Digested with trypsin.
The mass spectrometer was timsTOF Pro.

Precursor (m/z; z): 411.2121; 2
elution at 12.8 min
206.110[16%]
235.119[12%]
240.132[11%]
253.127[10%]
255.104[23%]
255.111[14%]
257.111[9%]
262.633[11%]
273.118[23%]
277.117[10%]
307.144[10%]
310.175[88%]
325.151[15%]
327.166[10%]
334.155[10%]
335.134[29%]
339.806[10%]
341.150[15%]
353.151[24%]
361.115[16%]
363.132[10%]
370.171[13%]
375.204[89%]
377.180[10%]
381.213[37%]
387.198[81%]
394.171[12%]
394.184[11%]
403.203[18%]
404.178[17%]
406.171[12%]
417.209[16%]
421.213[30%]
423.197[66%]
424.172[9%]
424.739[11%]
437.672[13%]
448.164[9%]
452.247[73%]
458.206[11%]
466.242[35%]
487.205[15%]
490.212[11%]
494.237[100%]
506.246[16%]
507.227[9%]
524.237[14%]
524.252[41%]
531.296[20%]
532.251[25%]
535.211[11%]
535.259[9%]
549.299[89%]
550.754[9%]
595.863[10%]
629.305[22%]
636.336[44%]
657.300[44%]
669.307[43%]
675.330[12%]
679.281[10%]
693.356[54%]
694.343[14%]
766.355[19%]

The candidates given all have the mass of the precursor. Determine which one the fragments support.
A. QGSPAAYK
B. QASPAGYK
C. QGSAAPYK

Option A, QGSPAAYK.

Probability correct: 0.99
Ions assigned: 494.237 -> b(6)-H2O; 549.299 -> y(5); 310.175 -> y(2); 452.247 -> y(4); 423.197 -> b(5)-H2O; 693.356 -> y(7); 636.336 -> y(6); 657.300 -> b(7)-H2O; 381.213 -> y(3); 353.151 -> b(4)-NH3; 273.118 -> b(3); 255.111 -> b(3)-H2O; 370.171 -> b(4); 240.132 -> internal-PAA; 327.166 -> internal-SPAA